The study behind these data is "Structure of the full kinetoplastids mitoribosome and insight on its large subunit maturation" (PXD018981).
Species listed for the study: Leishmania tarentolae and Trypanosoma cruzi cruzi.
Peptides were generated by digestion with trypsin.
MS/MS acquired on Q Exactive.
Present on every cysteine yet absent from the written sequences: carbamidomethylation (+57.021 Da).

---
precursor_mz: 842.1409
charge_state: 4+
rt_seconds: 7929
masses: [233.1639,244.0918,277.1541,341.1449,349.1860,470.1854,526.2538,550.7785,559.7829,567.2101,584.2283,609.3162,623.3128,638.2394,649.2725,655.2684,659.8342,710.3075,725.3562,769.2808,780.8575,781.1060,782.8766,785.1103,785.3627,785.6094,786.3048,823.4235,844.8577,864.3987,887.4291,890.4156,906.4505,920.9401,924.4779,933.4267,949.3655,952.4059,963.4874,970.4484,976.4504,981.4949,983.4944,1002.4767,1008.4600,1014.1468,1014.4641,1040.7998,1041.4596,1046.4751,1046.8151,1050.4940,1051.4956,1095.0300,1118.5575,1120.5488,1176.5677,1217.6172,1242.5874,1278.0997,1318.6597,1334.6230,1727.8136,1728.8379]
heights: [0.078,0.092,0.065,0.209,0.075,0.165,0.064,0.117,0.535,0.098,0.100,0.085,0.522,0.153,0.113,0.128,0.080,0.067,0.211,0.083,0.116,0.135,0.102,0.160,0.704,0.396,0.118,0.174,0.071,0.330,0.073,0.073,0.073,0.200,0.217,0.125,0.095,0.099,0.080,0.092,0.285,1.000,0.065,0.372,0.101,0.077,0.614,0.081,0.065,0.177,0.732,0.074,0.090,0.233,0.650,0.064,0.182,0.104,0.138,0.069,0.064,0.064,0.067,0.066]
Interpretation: DIPNEENAMYGKYLYDMTVHGTSLPSTYR 0.99
Mods: none | Chemical formula: C148H221N37O49S2 | Theoretical neutral mass: 3364.5380 Da | Share of listed intensity explained: 59% | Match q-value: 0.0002 | Protein match: Uncharacterized protein (C3747_276g19, A0A2V2VEA0) | Position in protein: 106-134 | Stretches of unproven order: D1-I2, N4-E6, N7-M9, G11-K12, S23-L24, T27-R29
Ion assignments:
981.49 y9
1118.56 y10
559.78 y10^2
623.31 y5
1002.48 y17^2
864.40 y15^2
976.45 b26^3
1095.03 y19^2
924.48 y8
725.36 y13^2
341.14 int. PNE
920.94 y16^2
1176.57 y20^2
1046.48 y27^3
823.42 y7
470.19 int. PNEE
785.11 y27^4
655.27 int. PNEENA
550.78 y10-H2O^2
1217.62 y11
782.88 y14^2
584.23 int. PNEEN
244.09 int. NE
609.32 y11^2
963.49 y9-H2O
659.83 y12^2
1014.15 y26^3
349.19 int. YGK
906.45 y8-H2O
1727.81 y15
277.15 int. YL
1334.62 y23^2
1318.66 y12
526.25 y4